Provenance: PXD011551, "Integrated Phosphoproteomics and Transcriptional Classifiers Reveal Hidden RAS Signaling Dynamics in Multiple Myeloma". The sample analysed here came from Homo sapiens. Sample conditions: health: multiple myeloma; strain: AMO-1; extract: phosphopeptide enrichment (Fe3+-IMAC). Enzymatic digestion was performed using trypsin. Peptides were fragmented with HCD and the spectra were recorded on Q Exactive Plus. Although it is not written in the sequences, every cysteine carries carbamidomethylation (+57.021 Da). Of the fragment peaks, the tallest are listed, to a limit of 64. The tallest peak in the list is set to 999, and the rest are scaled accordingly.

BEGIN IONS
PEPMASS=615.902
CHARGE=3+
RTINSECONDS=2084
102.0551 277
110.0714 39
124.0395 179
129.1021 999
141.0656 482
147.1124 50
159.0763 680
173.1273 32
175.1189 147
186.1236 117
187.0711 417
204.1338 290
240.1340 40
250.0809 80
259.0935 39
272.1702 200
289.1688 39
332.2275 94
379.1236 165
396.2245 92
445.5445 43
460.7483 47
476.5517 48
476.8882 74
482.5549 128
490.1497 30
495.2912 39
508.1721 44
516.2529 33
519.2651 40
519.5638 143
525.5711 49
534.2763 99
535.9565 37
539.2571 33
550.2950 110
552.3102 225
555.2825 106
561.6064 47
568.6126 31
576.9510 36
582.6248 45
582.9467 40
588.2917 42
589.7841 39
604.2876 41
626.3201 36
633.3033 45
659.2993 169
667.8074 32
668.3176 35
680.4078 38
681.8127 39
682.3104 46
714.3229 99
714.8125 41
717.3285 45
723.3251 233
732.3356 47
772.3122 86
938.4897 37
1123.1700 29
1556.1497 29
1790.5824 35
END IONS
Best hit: GEES[+79.9663]S[+79.9663]EEEEKGYKGK
P(correct): 99%
Modified residues: phosphorylation on S4 and phosphorylation on S5
Monoisotopic mass: 1844.6755 Da
Matched intensity: 50%
Bonds covered: 9 of 14
Order not fixed by the main ion series: G1-E2, E3-E6
Ion assignments:
ion	m/z
immonium E	102.0551
y1-H2O	129.1021
y1	147.1124
a2	159.0763
y2-H2O	186.1236
b2	187.0711
y2	204.1338
y3	332.2275
y7-H2O++	396.2245
y8-H2O++	460.7483
y4	495.2912
y9++	534.2763
y5	552.3102
y10-H2O++	589.7841
y11-H3PO4++	633.3033
y6	680.4078
y8	938.4897